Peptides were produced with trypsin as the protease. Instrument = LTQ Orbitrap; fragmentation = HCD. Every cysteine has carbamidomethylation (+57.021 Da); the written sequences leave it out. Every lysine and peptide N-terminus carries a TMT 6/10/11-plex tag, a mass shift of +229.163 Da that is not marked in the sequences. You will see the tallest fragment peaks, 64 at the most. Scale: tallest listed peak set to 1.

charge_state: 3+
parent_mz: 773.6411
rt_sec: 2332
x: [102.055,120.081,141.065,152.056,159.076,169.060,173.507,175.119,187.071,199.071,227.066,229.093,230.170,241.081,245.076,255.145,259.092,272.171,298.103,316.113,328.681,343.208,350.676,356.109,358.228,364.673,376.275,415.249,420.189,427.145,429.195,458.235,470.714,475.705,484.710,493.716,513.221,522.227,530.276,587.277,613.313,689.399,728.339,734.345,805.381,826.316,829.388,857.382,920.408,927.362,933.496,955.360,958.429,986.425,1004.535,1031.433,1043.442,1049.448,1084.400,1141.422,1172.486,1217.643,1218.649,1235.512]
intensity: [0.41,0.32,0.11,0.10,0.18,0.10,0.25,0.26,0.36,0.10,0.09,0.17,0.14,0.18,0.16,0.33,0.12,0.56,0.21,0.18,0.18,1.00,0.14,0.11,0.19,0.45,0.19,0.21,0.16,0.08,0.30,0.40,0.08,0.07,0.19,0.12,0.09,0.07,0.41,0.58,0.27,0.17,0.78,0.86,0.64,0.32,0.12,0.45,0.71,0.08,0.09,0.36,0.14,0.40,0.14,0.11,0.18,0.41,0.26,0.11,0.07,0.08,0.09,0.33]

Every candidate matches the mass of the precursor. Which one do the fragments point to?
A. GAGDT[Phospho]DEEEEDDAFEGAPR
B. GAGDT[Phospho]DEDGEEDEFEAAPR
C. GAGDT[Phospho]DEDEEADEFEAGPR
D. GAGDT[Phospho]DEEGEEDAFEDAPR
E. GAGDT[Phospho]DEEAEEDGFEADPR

The answer is D.

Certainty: secure
Annotation:
102.06 imm. E
120.08 imm. F
159.08 internal-EG-CO
169.06 internal-EG-H2O
175.12 y1
187.07 internal-EG
227.07 internal-DE-H2O
230.17 tag ion
241.08 internal-EE-H2O
245.08 internal-DE
255.15 y2-NH3
259.09 internal-EE
272.17 y2
298.10 internal-EEG-H2O
316.11 internal-EEG
343.21 y3
358.23 b2
415.25 b3
458.24 y4
530.28 b4
587.28 y5
613.31 b5-H3PO4
728.34 b6-H3PO4
734.35 y6
805.38 y7
826.32 b6
857.38 b7-H3PO4
920.41 y8
927.36 a7
955.36 b7
986.43 b8-H3PO4
1031.43 y9-H2O
1043.44 b9-H3PO4
1049.45 y9
1084.40 b8
1141.42 b9
1172.49 b10-H3PO4
1235.51 y11